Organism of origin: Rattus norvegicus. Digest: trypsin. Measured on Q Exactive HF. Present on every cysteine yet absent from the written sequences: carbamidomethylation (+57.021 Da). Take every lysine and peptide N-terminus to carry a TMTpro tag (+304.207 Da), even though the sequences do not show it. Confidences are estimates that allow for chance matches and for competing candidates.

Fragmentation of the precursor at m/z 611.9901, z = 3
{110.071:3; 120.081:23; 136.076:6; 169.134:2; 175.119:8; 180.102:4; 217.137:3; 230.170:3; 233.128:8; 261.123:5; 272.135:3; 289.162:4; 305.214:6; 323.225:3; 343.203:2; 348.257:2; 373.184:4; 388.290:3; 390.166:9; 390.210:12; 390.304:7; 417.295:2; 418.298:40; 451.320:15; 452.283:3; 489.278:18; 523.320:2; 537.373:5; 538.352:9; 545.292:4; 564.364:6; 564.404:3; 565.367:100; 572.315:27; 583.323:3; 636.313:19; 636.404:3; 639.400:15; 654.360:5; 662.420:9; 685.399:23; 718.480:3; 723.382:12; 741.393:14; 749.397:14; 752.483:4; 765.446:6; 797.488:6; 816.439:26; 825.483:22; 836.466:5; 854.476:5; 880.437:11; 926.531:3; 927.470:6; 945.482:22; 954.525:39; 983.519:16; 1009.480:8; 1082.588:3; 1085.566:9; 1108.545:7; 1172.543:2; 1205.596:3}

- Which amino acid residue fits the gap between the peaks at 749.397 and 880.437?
  It works out to 131.040, which fits methionine (M) (residue mass 131.040).

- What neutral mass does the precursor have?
  (m/z − 1.00728) × 3 = 1832.948 Da.

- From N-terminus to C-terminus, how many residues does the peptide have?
  It contains 12 residues.

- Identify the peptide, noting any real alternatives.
  IFPYEMLM[+15.9949]VTNR - high

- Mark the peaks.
  120.081 immonium F, 136.076 immonium Y, 175.119 y1, 233.128 internal PY-28, 261.123 internal PY, 272.135 y2-17, 289.162 y2, 305.214 intact tag, 373.184 y3-17, 390.166 internal PYE, 390.210 y3, 390.304 a1, 418.298 b1, 489.278 y4, 537.373 a2, 565.367 b2, 572.315 y5-64, 636.313 y5, 662.420 b3, 685.399 y6-64, 749.397 y6, 797.488 a4, 816.439 y7-64, 825.483 b4, 880.437 y7, 926.531 a5, 945.482 y8-64, 954.525 b5, 1009.480 y8, 1085.566 b6, 1108.545 y9-64, 1172.543 y9, 1205.596 y10-64
Likely also present: FMASIEVITSK, 3+, precursor 612.03. Ions: 451.320 y1, 538.352 y2, 583.323 b2, 639.400 y3, 654.360 b3, 741.393 b4, 752.483 y4, 854.476 b5, 983.519 b6, 1082.588 b7